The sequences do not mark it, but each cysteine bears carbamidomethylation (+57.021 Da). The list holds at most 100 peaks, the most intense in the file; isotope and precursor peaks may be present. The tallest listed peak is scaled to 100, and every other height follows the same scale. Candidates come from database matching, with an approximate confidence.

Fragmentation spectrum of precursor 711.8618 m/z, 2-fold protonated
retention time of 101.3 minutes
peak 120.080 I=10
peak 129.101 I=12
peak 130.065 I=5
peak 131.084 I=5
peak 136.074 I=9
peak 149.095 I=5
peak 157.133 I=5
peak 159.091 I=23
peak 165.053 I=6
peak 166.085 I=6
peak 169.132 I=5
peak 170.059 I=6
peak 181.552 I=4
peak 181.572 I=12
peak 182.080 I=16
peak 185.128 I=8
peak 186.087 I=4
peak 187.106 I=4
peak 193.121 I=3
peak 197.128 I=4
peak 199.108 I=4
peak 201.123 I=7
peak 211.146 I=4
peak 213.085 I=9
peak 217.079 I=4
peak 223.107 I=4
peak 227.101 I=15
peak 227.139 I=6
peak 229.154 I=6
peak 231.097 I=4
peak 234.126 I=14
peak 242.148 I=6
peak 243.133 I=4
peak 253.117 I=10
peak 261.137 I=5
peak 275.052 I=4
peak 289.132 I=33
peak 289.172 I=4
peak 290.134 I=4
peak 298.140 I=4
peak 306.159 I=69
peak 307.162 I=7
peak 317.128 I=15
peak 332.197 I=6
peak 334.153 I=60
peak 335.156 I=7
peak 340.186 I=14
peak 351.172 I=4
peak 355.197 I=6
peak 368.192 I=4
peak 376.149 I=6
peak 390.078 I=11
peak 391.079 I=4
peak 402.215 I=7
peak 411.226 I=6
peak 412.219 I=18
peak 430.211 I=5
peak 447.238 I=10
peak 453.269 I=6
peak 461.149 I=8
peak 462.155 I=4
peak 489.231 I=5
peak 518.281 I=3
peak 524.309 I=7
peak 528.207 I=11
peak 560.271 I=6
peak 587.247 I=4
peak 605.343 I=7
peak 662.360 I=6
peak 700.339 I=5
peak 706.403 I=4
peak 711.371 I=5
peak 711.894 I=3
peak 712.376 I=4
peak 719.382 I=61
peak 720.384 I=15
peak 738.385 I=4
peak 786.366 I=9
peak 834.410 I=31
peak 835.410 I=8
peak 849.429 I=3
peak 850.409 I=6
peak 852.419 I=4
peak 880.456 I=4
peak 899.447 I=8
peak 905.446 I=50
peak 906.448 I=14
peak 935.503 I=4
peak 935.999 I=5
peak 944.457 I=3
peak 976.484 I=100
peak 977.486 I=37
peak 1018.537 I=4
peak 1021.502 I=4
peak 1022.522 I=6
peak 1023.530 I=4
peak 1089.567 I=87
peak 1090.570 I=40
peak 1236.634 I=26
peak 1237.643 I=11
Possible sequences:
1) WFIAADGGPRVSF, confident
Modifications: none
Molecular formula: C68H95N17O17
Monoisotopic mass: 1421.7092 Da
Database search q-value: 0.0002
Protein's organism: Homo sapiens
Neutral mass: 1421.709 Da
Order not fixed by the main ion series: P9-V11
Peak annotations: 976.484: y10, 1089.567: y11, 306.159: a2, 719.382: y7, 334.153: b2, 905.446: y9, 1090.570: y11 13C, 977.486: y10 13C, 834.410: y8, 1236.634: y12, 159.091: W immonium, 720.384: y7 13C, 906.448: y9 13C, 1237.643: y12 13C, 447.238: b3, 253.117: y2, 120.080: F immonium, 835.410: y8 13C, 185.128: int(IA), 335.156: b2 13C, 307.162: a2 13C, 605.343: y5, 662.360: y6, 166.085: y1, 332.197: int(FIA), 157.133: int(IA-CO), 187.106: int(VS), 518.281: b4

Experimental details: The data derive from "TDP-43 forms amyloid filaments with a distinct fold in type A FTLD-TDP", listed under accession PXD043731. The sample was prepared from Homo sapiens. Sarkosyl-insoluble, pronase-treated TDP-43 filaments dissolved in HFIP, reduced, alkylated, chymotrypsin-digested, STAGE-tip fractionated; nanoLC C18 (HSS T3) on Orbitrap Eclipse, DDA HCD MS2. Protease: chymotrypsin. The fragmentation method was HCD, and the measurements were made on Orbitrap Eclipse.